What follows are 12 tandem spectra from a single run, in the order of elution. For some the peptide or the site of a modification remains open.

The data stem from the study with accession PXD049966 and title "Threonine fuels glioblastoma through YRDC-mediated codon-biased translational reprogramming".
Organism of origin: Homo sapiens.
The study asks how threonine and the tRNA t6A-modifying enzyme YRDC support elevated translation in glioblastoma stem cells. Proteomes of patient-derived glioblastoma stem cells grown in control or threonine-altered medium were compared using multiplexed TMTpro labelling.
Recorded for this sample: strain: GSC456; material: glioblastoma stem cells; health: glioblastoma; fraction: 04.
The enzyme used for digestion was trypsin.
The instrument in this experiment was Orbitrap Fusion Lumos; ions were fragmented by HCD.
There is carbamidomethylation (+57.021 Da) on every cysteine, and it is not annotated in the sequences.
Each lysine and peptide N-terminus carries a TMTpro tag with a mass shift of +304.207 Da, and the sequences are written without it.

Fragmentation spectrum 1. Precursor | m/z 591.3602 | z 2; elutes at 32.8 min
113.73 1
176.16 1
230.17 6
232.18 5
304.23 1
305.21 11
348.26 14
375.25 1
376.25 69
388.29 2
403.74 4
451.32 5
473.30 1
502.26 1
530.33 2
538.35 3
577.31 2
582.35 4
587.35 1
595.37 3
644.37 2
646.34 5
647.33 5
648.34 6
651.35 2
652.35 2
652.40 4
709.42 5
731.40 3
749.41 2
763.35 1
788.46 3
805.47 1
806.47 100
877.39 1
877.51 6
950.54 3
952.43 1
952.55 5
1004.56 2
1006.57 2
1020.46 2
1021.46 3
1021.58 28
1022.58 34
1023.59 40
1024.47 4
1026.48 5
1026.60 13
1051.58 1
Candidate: APGGGSK
Estimated confidence: 0.99
Could also be: none
Annotation:
806.47 → y6
376.25 → b1
348.26 → a1
305.21 → intact tag
451.32 → y1
709.42 → y5
652.40 → y4
403.74 → y6^2+
582.35 → p-H2O^2+
595.37 → y3
731.40 → b6
538.35 → y2
788.46 → y6-H2O
530.33 → b3
644.37 → b5
587.35 → b4
473.30 → b2

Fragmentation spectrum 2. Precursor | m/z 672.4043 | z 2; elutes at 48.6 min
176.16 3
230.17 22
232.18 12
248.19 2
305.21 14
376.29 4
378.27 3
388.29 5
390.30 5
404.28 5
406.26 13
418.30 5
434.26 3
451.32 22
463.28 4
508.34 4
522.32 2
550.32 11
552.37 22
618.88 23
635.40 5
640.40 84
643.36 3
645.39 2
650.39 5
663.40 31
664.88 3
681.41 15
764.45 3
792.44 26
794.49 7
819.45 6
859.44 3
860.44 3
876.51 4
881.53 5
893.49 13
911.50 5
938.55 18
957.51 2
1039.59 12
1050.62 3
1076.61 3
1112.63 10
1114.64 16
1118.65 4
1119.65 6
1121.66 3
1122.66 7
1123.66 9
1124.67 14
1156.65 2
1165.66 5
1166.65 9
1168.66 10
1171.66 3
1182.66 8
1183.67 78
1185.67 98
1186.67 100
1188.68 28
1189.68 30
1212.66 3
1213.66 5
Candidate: SASLETK
Estimated confidence: 0.99
Could also be: none
Annotation:
663.40 → b4
792.44 → b5
451.32 → y1
552.37 → y2
681.41 → y3
305.21 → intact tag
893.49 → b6
550.32 → b3
794.49 → y4
881.53 → y5
635.40 → a4
463.28 → b2
764.45 → a5
645.39 → b4-H2O
522.32 → a3

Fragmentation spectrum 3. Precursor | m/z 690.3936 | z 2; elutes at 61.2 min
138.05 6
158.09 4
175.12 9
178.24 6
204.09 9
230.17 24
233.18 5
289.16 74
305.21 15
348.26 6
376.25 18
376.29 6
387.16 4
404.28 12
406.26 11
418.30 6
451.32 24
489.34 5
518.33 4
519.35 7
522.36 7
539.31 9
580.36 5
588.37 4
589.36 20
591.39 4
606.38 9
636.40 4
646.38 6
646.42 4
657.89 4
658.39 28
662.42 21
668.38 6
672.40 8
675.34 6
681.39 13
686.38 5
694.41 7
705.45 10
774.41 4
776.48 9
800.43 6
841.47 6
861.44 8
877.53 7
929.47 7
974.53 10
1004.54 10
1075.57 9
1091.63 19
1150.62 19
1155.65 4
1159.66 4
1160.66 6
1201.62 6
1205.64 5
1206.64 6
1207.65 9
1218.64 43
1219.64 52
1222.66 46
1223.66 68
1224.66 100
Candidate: TISVATVDGGR
Estimated confidence: 0.99
Could also be: none
Annotation:
289.16 → y3
1091.63 → b8
305.21 → intact tag
681.39 → p-H2O^2+
406.26 → b1
974.53 → y10
705.45 → b4
175.12 → y1
606.38 → b3
776.48 → b5
861.44 → y9
519.35 → b2
877.53 → b6
675.34 → y7
158.09 → y1-NH3
387.16 → y4-NH3
588.37 → b3-H2O
774.41 → y8

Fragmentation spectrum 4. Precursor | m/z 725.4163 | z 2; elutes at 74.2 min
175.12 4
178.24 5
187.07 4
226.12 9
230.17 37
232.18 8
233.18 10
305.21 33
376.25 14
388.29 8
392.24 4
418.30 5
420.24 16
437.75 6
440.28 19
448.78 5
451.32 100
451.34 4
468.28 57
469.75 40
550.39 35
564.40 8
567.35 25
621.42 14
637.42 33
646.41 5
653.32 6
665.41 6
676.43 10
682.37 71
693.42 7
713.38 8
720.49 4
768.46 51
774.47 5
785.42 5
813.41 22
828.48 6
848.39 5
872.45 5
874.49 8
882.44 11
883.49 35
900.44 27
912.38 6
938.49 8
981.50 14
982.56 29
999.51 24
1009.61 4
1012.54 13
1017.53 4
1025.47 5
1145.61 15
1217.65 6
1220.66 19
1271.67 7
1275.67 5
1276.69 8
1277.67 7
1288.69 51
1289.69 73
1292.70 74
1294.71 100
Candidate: YVDMSVK
Estimated confidence: 0.99
Could also be: none
Annotation:
451.32 → y1
682.37 → b3
468.28 → b1
768.46 → y4
883.49 → y5
550.39 → y2
305.21 → intact tag
637.42 → y3
982.56 → y6
900.44 → b5
567.35 → b2
999.51 → b6
813.41 → b4
440.28 → a1
981.50 → b6-H2O
882.44 → b5-H2O
872.45 → a5
785.42 → a4

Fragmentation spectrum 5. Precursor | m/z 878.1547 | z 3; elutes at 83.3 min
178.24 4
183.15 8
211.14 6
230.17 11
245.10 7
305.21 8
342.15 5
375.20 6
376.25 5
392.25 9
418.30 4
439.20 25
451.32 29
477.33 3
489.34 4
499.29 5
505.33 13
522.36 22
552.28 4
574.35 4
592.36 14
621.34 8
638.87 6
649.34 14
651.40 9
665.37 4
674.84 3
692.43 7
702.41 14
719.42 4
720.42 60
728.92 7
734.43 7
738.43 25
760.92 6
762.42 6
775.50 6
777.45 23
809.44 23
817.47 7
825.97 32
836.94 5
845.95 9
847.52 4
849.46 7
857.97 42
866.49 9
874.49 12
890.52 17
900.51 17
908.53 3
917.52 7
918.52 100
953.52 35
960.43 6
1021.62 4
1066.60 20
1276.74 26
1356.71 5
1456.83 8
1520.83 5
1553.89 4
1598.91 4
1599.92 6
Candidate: SLSQPTPPPM[Oxidation]PILSQSEAK
Estimated confidence: 0.99
Could also be: none
Annotation:
918.52 → b6
720.42 → b4
857.97 → y13^2+
953.52 → y6
825.97 → y13-CH4SO^2+
451.32 → y1
1276.74 → y9
439.20 → internal PPPM[Oxidation]
738.43 → y4
777.45 → y12-CH4SO^2+
809.44 → y12^2+
522.36 → y2
1066.60 → y7
890.52 → a6
900.51 → b6-H2O
702.41 → b4-H2O
649.34 → internal PPPM[Oxidation]PI
592.36 → b3
505.33 → b2
392.25 → b1
651.40 → y3
866.49 → y5
1456.83 → y11-CH4SO
183.15 → internal PI-CO
305.21 → intact tag
728.92 → y11-CH4SO^2+
849.46 → y5-NH3
245.10 → internal PM[Oxidation]
692.43 → a4
817.47 → b5
638.87 → y9^2+
211.14 → internal PI
760.92 → y11^2+
1356.71 → b10
1520.83 → y11
342.15 → internal PPM[Oxidation]
1553.89 → y12-CH4SO
574.35 → b3-H2O
665.37 → internal PPM[Oxidation]PIL
552.28 → internal PPM[Oxidation]PI
477.33 → a2

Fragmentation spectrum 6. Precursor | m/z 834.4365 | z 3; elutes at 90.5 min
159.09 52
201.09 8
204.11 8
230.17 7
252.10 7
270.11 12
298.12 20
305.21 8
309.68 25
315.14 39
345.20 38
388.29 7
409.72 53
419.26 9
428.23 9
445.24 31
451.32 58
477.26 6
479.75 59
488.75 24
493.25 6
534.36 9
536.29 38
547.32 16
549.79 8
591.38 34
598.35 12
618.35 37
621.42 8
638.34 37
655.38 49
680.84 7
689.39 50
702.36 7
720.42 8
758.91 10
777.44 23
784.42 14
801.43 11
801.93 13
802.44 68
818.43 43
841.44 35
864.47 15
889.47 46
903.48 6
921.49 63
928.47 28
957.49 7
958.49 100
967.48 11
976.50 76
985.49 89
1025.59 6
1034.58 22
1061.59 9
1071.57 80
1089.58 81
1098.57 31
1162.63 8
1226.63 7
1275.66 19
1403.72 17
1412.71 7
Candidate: NQAAEASIWQIGSGEGM[Oxidation]K
Estimated confidence: 0.99
Could also be: none
Annotation:
958.49 → b7-H2O
985.49 → y7
1089.58 → b8
1071.57 → b8-H2O
976.50 → b7
921.49 → y7-CH4SO
451.32 → y1
159.09 → imm W
689.39 → b4
655.38 → y3
889.47 → b6
818.43 → b5
315.14 → internal WQ
618.35 → b3
841.44 → y5
591.38 → y3-CH4SO
1098.57 → y8
928.47 → y6
777.44 → y5-CH4SO
1034.58 → y8-CH4SO
1275.66 → b9
1403.72 → b10
547.32 → b2
864.47 → y6-CH4SO
784.42 → y4
598.35 → y2
967.48 → y7-H2O
419.26 → b1
428.23 → internal IWQ
1061.59 → a8
534.36 → y2-CH4SO
1162.63 → y9-CH4SO
201.09 → internal AE
720.42 → y4-CH4SO
305.21 → intact tag
549.79 → y8^2+
1412.71 → y10
1226.63 → y9
493.25 → y7^2+

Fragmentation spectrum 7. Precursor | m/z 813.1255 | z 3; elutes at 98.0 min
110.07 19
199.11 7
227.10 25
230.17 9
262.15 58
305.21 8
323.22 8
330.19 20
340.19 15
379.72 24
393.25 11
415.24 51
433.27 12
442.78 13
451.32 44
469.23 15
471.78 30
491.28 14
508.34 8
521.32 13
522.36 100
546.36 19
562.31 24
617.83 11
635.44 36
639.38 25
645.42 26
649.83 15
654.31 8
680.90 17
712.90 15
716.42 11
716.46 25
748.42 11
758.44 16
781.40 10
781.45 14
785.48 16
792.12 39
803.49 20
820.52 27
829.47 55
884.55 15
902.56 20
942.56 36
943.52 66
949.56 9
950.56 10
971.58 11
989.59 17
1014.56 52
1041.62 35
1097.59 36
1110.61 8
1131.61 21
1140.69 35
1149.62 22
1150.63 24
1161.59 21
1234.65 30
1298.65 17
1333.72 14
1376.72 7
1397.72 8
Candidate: QLVASVSCPELEGQIAK
Estimated confidence: 0.99
Could also be: none
Annotation:
522.36 → y2
451.32 → y1
635.44 → y3
820.52 → y5
645.42 → b3
716.46 → b4
1150.63 → b8 isotope
1149.62 → b8
1131.61 → b8-H2O
803.49 → b5
902.56 → b6
546.36 → b2
989.59 → b7
785.48 → b5-H2O
469.23 → internal PELE
884.55 → b6-H2O
340.19 → internal PEL
433.27 → b1
971.58 → b7-H2O
950.56 → y6 isotope
949.56 → y6
654.31 → internal PELEGQ
305.21 → intact tag

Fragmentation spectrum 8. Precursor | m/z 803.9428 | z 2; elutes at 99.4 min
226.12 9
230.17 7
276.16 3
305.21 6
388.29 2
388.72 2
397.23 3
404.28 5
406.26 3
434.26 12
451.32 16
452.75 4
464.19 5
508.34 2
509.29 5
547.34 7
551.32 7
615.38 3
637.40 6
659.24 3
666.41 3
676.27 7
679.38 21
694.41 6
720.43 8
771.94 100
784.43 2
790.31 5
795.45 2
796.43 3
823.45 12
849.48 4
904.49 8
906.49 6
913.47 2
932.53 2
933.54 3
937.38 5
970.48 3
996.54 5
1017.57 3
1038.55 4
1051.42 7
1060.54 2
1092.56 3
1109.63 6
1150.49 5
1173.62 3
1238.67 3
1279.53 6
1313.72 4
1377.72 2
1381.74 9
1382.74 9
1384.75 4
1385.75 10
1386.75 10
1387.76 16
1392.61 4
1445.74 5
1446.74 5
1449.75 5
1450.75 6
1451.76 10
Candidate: ELFEM[Oxidation]WK
Estimated confidence: 0.99
Could also be: none
Annotation:
771.94 → p-CH4SO^2+
451.32 → y1
434.26 → b1
823.45 → b4
720.43 → y3-CH4SO
547.34 → b2
637.40 → y2
694.41 → b3
305.21 → intact tag
906.49 → b5-CH4SO
1109.63 → y6-CH4SO
996.54 → y5-CH4SO
849.48 → y4-CH4SO
970.48 → b5
406.26 → a1
666.41 → a3
1092.56 → b6-CH4SO
1173.62 → y6
1060.54 → y5
784.43 → y3
795.45 → a4
913.47 → y4

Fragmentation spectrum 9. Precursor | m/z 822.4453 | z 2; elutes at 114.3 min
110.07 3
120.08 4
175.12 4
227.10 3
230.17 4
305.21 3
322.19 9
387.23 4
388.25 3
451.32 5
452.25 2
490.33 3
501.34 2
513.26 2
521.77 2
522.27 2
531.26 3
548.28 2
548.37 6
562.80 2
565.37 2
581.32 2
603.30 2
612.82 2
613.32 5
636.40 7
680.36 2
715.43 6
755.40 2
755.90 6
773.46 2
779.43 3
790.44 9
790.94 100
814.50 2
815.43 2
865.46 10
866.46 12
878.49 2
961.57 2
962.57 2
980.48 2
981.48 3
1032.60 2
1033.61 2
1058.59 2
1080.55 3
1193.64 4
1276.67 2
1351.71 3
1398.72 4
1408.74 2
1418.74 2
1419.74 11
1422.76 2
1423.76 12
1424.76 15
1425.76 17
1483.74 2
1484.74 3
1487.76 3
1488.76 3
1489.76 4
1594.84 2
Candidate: M[Oxidation]LVDVFAPEFR
Estimated confidence: 0.90
Could also be: none
Annotation:
865.46 → y7
322.19 → y2
790.44 → p-CH4SO^2+
636.40 → a3
715.43 → b4-CH4SO
175.12 → y1
120.08 → imm F
531.26 → y4-NH3
779.43 → b4
305.21 → intact tag
981.48 → y8 isotope
980.48 → y8
452.25 → b1
814.50 → b5-CH4SO
962.57 → b6-CH4SO isotope
548.28 → y4
961.57 → b6-CH4SO
878.49 → b5
1032.60 → b7-CH4SO
501.34 → b2-CH4SO

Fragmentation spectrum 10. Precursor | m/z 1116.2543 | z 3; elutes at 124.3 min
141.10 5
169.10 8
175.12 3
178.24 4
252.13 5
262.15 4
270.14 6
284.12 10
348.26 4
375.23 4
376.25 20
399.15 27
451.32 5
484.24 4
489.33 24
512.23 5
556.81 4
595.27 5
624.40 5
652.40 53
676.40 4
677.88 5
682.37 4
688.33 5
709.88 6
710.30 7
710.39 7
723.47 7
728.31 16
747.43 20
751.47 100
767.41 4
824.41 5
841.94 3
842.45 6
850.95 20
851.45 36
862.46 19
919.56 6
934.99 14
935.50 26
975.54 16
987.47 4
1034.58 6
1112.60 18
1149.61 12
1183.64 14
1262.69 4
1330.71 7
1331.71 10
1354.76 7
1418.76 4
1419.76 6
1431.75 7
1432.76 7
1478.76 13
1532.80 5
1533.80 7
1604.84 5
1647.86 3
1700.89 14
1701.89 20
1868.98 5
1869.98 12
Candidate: ENEFYM[Oxidation]QLLQQALPPEQQM[Oxidation]LQK
Estimated confidence: 0.60
Could also be: none
Annotation:
710.39 → y9^2+ isotope
1354.76 → y9-CH4SO
709.88 → y9^2+
1034.58 → y15-NH3^2+
1419.76 → y9 isotope
677.88 → y9-CH4SO^2+
451.32 → y1
824.41 → b4
1418.76 → y9
987.47 → b5

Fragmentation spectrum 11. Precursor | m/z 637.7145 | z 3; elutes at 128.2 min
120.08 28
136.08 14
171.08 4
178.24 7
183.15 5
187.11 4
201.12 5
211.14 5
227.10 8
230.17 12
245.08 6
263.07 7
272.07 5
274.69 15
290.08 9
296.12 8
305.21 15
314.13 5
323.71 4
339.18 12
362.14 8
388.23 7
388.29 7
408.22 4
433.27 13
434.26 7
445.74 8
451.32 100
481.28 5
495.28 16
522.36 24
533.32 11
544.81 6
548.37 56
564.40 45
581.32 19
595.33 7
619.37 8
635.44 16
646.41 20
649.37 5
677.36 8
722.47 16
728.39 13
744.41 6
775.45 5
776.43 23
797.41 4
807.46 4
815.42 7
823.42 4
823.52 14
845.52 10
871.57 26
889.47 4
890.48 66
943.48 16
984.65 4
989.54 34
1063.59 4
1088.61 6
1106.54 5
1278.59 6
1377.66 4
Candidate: DILEDVVTSAIK
Estimated confidence: 0.99
Could also be: none
Annotation:
451.32 → y1
890.48 → b5
564.40 → y2
989.54 → b6
646.41 → b3
635.44 → y3
722.47 → y4
305.21 → intact tag
823.52 → y5
533.32 → b2
1088.61 → b7
775.45 → b4

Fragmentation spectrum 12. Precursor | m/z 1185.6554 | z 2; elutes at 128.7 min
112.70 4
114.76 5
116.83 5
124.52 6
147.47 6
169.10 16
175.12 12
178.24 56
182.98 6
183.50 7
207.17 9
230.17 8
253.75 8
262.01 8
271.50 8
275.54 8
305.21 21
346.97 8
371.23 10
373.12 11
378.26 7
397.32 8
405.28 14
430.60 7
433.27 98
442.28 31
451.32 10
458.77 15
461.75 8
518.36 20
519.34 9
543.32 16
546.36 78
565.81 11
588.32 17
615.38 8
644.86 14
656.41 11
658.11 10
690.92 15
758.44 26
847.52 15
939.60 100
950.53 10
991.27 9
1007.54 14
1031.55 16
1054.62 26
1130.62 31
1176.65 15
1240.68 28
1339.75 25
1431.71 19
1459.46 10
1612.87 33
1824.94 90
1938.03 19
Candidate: QLPDCIVGEDGLILTPLGR
Estimated confidence: 0.99
Could also be: none
Annotation:
939.60 → y9
433.27 → b1
1824.94 → y17
546.36 → b2
1612.87 → y15
442.28 → y4
1130.62 → b7
1240.68 → y12
758.44 → b4
1054.62 → y10
1339.75 → y13
305.21 → intact tag
518.36 → a2
1938.03 → y18
1431.71 → b10
1031.55 → b6
543.32 → y5
1176.65 → p-H2O^2+
405.28 → a1
175.12 → y1
656.41 → y6
373.12 → internal PDC